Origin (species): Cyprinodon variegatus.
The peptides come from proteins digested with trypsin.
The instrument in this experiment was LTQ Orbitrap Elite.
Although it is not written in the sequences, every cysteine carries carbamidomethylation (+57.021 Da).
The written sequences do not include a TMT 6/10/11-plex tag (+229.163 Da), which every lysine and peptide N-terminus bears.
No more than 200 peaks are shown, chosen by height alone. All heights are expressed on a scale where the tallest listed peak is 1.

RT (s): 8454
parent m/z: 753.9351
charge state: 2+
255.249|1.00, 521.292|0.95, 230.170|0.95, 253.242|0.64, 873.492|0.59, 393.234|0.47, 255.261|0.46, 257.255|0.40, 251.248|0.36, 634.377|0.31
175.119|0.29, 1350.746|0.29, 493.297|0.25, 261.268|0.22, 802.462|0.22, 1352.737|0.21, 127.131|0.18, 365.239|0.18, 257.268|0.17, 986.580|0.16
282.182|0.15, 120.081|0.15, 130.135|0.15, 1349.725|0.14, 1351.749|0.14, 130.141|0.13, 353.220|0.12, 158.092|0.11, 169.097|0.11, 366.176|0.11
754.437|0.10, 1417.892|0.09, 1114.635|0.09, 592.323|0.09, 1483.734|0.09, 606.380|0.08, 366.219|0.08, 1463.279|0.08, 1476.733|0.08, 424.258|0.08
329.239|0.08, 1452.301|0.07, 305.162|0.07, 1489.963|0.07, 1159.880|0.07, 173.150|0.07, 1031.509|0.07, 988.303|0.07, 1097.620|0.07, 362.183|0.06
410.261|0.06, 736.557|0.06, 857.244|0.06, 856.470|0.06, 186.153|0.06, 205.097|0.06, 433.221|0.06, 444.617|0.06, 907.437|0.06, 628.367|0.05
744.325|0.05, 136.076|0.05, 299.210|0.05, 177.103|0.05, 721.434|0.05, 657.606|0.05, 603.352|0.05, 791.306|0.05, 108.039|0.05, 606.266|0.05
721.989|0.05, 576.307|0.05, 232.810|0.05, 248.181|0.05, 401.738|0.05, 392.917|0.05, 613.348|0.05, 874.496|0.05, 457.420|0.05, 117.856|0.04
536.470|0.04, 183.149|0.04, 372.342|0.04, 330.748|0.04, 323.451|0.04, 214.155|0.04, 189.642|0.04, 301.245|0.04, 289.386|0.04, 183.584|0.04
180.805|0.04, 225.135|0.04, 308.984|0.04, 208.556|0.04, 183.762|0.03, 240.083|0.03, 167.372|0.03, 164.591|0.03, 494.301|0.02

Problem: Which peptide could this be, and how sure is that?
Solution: YQIPALAAAGFR (prob. 99%)

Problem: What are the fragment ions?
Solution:
| m/z | ion |
|---|---|
| 120.081 | immonium F |
| 127.131 | reporter |
| 130.135 | reporter |
| 130.141 | reporter |
| 136.076 | immonium Y |
| 158.092 | y1-NH3 |
| 175.119 | y1 |
| 230.170 | intact tag |
| 282.182 | int IPA |
| 305.162 | y2-NH3 |
| 353.220 | int PALA |
| 362.183 | y3-NH3 |
| 365.239 | a1 |
| 393.234 | b1 |
| 424.258 | int PALAA |
| 433.221 | y4-NH3 |
| 493.297 | a2 |
| 494.301 | a2 13C |
| 521.292 | b2 |
| 592.323 | y6 |
| 606.380 | a3 |
| 634.377 | b3 |
| 802.462 | b5 |
| 856.470 | y9-NH3 |
| 873.492 | y9 |
| 874.496 | y9 13C |
| 986.580 | b7 |
| 1097.620 | y11-NH3 |
| 1114.635 | y11 |

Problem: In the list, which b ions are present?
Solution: b1, b2, b3, b5 and b7.

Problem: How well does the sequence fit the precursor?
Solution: Taking 753.9351 as the calculated m/z, the error equals -0.1 ppm.